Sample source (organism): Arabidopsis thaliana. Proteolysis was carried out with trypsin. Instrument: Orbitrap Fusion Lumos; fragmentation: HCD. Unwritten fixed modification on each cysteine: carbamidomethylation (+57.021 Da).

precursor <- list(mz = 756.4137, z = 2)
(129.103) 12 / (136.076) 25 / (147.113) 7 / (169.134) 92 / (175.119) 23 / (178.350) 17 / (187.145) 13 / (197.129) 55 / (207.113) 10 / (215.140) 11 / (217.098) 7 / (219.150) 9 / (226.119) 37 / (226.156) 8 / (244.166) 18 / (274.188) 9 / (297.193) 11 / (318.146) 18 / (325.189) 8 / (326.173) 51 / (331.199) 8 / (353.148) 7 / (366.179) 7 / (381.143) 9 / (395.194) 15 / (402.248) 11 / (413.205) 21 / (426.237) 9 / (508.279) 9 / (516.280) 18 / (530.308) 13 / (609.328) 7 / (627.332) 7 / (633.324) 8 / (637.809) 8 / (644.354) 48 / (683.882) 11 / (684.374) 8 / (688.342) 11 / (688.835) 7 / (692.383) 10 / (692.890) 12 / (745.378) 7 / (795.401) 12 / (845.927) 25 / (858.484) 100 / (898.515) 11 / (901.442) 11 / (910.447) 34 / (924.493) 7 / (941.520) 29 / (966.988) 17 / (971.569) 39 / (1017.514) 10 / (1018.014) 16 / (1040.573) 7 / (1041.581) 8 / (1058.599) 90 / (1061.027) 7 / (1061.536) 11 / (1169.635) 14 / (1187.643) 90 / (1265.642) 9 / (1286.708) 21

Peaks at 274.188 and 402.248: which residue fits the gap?
A gap of 128.060 fits glutamine (Q), residue mass 128.059.

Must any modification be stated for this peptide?
No modifications to list.

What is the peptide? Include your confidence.
GAPVESLTLNQQVR (confidence 0.99)

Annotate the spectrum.
internal-PV-CO: 169.134
y1: 175.119
internal-LT-CO: 187.145
internal-PV: 197.129
internal-LT: 215.140
b3: 226.119
y2: 274.188
a4: 297.193
b4: 325.189
internal-PVE: 326.173
y3: 402.248
internal-PVES: 413.205
y4: 530.308
y5: 644.354
y12^2+: 692.383
y12^2+ isotope: 692.890
y7: 858.484
y8: 971.569
y9-NH3: 1041.581
y9: 1058.599
y10-H2O: 1169.635
y10: 1187.643
y11: 1286.708